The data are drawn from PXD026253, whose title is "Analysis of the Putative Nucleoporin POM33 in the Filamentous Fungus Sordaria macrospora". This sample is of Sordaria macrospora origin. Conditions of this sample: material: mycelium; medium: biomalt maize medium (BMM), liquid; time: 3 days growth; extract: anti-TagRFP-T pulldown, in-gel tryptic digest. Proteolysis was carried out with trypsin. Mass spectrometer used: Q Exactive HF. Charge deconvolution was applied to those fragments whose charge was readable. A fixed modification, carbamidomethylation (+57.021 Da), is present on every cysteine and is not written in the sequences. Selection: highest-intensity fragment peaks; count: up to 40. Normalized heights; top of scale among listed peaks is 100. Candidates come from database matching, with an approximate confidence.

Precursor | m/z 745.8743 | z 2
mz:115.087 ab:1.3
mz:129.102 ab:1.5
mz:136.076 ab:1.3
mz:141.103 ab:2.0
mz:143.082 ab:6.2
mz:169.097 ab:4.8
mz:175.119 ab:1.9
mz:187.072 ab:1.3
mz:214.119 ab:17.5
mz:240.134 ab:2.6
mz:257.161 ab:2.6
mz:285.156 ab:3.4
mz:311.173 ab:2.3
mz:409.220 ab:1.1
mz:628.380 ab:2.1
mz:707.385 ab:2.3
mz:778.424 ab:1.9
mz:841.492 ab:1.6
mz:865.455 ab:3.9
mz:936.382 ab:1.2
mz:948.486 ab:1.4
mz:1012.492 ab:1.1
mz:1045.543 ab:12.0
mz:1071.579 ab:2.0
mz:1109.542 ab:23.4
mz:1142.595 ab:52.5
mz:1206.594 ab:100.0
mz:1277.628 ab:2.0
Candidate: AAAAPPM(+15.99)SAANLYAR
Posterior probability: 99%
Mods: oxidation on M7; Cleavages seen: 10 of 14; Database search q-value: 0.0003; From protein: Mitochondrial phosphate carrier protein (SMACR_04143, A0A8S8ZS97); Protein positions: 17-31; Organism: Sordaria macrospora; Precursor neutral mass: 1489.734 Da
What each peak is:
y1 175.119
y3 409.220
y6 707.385
y7 778.424
y8 865.455
y9 1012.492
y10 1109.542
y11 1206.594
y12 1277.628
b2 143.082
b3 214.119
b4 285.156
y9-CH4SO 948.486
y10-CH4SO 1045.543
y11-CH4SO 1142.595
a2 115.087
a4 257.161
internal AP-CO 141.103
internal AP 169.097
internal AAP 240.134
internal AAAP 311.173
imm. Y 136.076